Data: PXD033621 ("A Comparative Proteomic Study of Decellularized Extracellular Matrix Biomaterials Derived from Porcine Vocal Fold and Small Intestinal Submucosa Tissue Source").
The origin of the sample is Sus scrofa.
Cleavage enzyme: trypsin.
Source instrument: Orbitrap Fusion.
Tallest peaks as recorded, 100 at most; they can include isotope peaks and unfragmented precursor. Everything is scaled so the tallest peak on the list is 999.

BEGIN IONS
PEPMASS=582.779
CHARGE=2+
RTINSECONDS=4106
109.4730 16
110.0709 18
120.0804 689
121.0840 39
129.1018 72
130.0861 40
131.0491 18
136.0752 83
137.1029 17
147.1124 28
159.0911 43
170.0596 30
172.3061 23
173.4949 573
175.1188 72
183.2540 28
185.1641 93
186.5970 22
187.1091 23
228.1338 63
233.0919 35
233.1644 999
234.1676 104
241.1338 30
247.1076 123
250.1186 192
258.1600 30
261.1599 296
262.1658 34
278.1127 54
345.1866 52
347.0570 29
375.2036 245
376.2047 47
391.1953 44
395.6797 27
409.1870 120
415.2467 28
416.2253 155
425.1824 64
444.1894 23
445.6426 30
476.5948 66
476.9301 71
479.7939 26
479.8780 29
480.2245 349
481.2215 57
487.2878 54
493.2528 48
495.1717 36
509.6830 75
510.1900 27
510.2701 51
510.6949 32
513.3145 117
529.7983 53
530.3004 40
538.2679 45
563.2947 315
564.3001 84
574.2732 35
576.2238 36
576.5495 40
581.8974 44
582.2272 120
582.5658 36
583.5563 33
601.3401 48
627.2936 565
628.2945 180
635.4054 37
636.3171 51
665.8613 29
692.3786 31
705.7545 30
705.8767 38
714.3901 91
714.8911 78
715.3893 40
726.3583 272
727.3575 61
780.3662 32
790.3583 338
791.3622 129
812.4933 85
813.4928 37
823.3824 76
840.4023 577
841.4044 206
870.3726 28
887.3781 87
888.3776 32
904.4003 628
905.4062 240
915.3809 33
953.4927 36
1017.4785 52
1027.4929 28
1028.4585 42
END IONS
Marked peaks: y1 175.1188 | y3 409.1870 | y4 480.2245 | y5 627.2936 | y6 790.3583 | y6^2 395.6797 | y7 904.4003 | y8 1017.4785 | b2 261.1599 | b3 375.2036 | b4 538.2679 | y3-64 345.1866 | y4-64 416.2253 | y5-64 563.2947 | y6-64 726.3583 | y7-64 840.4023 | y7-17 887.3781 | y7-17^2 444.1894 | a2 233.1644 | a4 510.2701 | parent-17^2 574.2732 | internal LN 228.1338 | internal NY-28 250.1186 | internal NY 278.1127 | internal LNY 391.1953 | internal NYF 425.1824 | Imm-F 120.0804 | Imm-Y 136.0752 | Imm-F iso1 121.0840 | a2 iso1 234.1676 | b2 iso1 262.1658 | b3 iso1 376.2047 | y5-64 iso1 564.3001 | y5 iso1 628.2945 | y6-64 iso1 727.3575 | y6 iso1 791.3622 | y7-64 iso1 841.4044 | y7-17 iso1 888.3776 | y7 iso1 905.4062
Possible peptides:
* FLNYFASM[Oxidation]R: 99%
Elemental formula: C54H77N13O14S | Theoretical neutral mass: 1163.5434 Da | Neutral mass: 1163.543 Da | Residues the ladder does not order: S7-M8